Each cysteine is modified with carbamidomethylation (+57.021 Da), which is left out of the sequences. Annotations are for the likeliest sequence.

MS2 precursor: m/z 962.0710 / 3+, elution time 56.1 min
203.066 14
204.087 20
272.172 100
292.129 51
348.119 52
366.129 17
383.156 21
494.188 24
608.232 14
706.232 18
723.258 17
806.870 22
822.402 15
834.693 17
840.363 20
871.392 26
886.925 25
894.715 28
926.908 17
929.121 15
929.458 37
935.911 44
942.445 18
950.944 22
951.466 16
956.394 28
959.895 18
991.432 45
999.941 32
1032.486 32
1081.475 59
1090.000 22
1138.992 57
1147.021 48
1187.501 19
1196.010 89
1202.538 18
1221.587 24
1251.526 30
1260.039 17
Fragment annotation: y(2)+ +PR 272.172, y(15)++ 806.870, y(16)++ +E 871.392, y(17)++ +E 935.911, y(18)++ +Q 999.941, y(19)++ +Y 1081.475, y(20)++ +D 1138.992, y(21)++ +N 1196.010, y(22)++ +Q 1260.039, y(22)+++ 840.363, y(23)+++ +Y 894.715, b(2)+ +DS 203.066, b(3)+ +Y 366.129, b(4)+ +Q 494.188, b(5)+ +N 608.232, b(6)+ +D 723.258, y(16)-H3PO4++ 822.402, y(17)-H3PO4++ 886.925, y(17)-H2O++ 926.908, y(18)-NH3++ 991.432, y(19)-H3PO4++ 1032.486, y(20)-H3PO4++ 1090.000, y(21)-H3PO4++ 1147.021, y(21)-NH3++ 1187.501, y(22)-NH3++ 1251.526, b(3)-H2O+ 348.119, b(6)-NH3+ 706.232, p-NH3+++ 956.394, internal YQ 292.129
Ranking:
1. DSYQNDYQEEDDSSGSGTVVIRS[+79.9663]PR (more likely than not, 75%)

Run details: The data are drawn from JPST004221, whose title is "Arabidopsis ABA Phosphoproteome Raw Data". The biological source of the sample is Arabidopsis thaliana. The study tracks how the Arabidopsis phosphoproteome responds to abscisic acid over time in shoots and roots. Two-week-old wild-type Col-0 seedlings were treated with 50 µM ABA for 0, 15, 30 and 90 min, with three independent biological replicates per condition. Sample details: strain: Col-0; genotype: wild type; material: shoot; treatment: abscisic acid (ABA); dose: 50 µM; time: 90 min; extract: phosphopeptide enrichment (HAMMOC). For digestion, trypsin was used. Setup: Q Exactive, HCD.